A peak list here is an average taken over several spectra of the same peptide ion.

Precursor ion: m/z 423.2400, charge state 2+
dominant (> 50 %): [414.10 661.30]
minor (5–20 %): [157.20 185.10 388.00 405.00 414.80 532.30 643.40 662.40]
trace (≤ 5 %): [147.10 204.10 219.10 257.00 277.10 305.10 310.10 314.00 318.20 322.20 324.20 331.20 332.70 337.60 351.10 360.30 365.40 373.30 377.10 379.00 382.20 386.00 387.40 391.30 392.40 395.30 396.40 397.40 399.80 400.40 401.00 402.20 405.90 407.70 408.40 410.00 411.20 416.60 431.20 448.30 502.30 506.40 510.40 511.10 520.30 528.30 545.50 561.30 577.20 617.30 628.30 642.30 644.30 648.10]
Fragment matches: 157.20 a_2+; 185.10 b_2+; 318.20 y_3+; 331.20 y_6++; 414.10 p-H2O++; 431.20 y_4+; 532.30 y_5+; 661.30 y_6+; 662.40 y_6+ M+1
Sequence: AIETLNGK
Conf.: confident, 99%
Alternatives: none
Monoisotopic mass: 844.4654 Da | Protein: Single-stranded TG1-3 DNA-binding protein (tcg1, Q9HEQ9) | Species: Schizosaccharomyces pombe

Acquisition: The sample was taken from Schizosaccharomyces pombe. Ions fragmented via CID. Low-resolution MS/MS; allow 0.5 m/z on fragment masses.